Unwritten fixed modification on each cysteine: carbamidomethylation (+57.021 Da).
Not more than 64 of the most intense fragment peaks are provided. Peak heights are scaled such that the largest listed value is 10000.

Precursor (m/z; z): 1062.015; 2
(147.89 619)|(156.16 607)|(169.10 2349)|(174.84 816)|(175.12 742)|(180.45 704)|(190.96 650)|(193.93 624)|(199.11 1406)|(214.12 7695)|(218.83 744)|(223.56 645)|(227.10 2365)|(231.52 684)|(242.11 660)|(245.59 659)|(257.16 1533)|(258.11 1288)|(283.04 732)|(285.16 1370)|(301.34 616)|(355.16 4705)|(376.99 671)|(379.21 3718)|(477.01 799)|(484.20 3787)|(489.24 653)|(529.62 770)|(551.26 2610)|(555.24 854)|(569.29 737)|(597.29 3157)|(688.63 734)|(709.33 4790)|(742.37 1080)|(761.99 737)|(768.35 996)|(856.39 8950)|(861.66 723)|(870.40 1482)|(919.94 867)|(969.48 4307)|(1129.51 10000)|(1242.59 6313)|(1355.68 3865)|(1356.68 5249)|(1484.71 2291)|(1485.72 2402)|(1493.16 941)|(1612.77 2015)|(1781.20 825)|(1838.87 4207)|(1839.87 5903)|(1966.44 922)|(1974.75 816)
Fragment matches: y1 at 175.12, y3 at 379.21, y5 at 551.26, y7 at 709.33, y8 at 856.39, y9 at 969.48, y10 at 1129.51, y11 at 1242.59, y12 at 1355.68, y13 at 1484.71, y14 at 1612.77, y16 at 1838.87, y16 2+ at 919.94, b3 at 214.12, b4 at 285.16, b8 at 768.35, a4 at 257.16, internal AP at 169.10, internal PE-CO at 199.11, internal PE at 227.10, internal EQ at 258.11, internal PEQ at 355.16, internal PEQE at 484.20, internal PEQEL at 597.29, y12 isotope at 1356.68, y13 isotope at 1485.72, y16 isotope at 1839.87
Best candidate: AAAAPEQELLCIFGTGDFGR
Posterior probability: 0.99
Next best: none close
Modified residues: only the fixed ones | Formula: C93H143N25O30S | Calculated mass: 2122.0153 Da | Explained intensity: 82% | Bond coverage: 13 of 19 | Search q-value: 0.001 | Protein match: STEAP family member 4 (STEAP4, A0A671TTR3) | Species: Sparus aurata | Neutral mass: 2122.015 Da | Specificity: one end was not made by the enzyme | Order taken from the database: P5-E6, G14-T15, G16-D17, F18-G19

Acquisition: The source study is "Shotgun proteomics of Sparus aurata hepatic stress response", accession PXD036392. Organism(s): Sparus aurata. Liver proteins extracted in urea/thiourea/CHAPS, cleaned up, SP3 digestion with Trypsin/LysC; 500 ng peptides on nanoLC (50 cm C18 EASY-Spray) coupled to Q Exactive, positive-mode DDA top-10 HCD, label-free. Recorded for this sample: material: liver; trial: net handling; time: 45 days. The protease here was trypsin. Which instrument? Q Exactive.